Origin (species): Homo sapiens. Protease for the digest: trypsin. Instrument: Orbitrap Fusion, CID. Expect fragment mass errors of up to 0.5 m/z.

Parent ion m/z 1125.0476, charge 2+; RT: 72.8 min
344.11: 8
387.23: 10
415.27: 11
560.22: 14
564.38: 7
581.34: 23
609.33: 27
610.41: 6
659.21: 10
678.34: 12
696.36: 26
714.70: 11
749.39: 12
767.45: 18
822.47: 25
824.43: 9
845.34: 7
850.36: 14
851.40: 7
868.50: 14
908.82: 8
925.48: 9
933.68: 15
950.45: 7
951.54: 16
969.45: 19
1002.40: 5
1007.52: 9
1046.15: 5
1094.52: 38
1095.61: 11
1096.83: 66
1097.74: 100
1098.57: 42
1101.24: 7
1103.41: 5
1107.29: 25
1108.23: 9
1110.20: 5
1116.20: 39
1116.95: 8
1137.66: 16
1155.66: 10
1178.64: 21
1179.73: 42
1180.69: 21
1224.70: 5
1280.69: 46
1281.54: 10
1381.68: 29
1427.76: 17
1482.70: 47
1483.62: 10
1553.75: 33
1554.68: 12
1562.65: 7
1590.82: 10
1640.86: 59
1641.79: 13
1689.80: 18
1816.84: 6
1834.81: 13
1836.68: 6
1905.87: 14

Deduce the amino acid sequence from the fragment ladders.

Precursor record: m/z 1125.0476 | charge 2+ | neutral mass 2248.081 Da.

y series read C-terminus first; origin at water plus a proton (19.018):
y 560.22: +541.20 = an unread stretch
y 822.47: +262.25 = maybe D + F, or D + M(+15.99), or M + M, or V + Y; order not shown
y 950.45: +127.98 = Q
y 1007.52: +57.07 = G
y 1094.52: +87.00 = S
y 1280.69: +186.17 = W
y 1381.68: +100.99 = T
y 1482.70: +101.02 = T
y 1553.75: +71.05 = A
y 1640.86: +87.11 = S
y 1834.81: +193.95 = H(+57.02)
y 1905.87: +71.06 = A
From the last y ion up to MH+: 343.22 = N with the terminal +229.16

The b-ion series, read from the N-terminus, with a start of 1.007 (one proton):
b1 344.11: +343.10 = N with the terminal +229.16
b2 415.27: +71.16 = A
b3 609.33: +194.06 = H(+57.02)
b4 696.36: +87.03 = S
b5 767.45: +71.09 = A
b6 868.50: +101.05 = T
b7 969.45: +100.95 = T
b8 1155.66: +186.21 = W
b 1427.76: +272.10 = an unread stretch
b 1590.82: +163.06 = Y
b 1689.80: +98.98 = V
How far from the last b ion to MH+ minus water? 541.28 = an unread stretch

Reading, N- to C-terminus: [+229.1629]-NAH[+57.0215]SATTWSGQYV(541.20 Da) (unresolved stretches are given as masses).

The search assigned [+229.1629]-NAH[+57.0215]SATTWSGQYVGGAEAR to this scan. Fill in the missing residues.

- GGAEAR: calculated 541.261, observed 541.20
Calculated mass 2248.082 Da; observed 2248.081 Da.

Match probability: 0.90
Fragment assignments: 344.11 (b1), 387.23 (a2), 415.27 (b2), 560.22 (y6), 581.34 (a3), 609.33 (b3), 610.41 (b3 iso1), 678.34 (b4-H2O), 696.36 (b4), 749.39 (b5-H2O), 767.45 (b5), 822.47 (y8), 845.34 (b13^2), 850.36 (b6-H2O), 868.50 (b6), 950.45 (y9), 951.54 (b7-H2O), 969.45 (b7), 1002.40 (b17^2), 1007.52 (y10), 1094.52 (y11), 1095.61 (y11 iso1), 1116.20 (prec-H2O^2), 1137.66 (b8-H2O), 1155.66 (b8), 1224.70 (b9-H2O), 1280.69 (y12), 1281.54 (y12 iso1), 1381.68 (y13), 1427.76 (b11), 1482.70 (y14), 1483.62 (y14 iso1), 1553.75 (y15), 1554.68 (y15 iso1), 1590.82 (b12), 1640.86 (y16), 1641.79 (y16 iso1), 1689.80 (b13), 1816.84 (y17-H2O), 1834.81 (y17), 1905.87 (y18)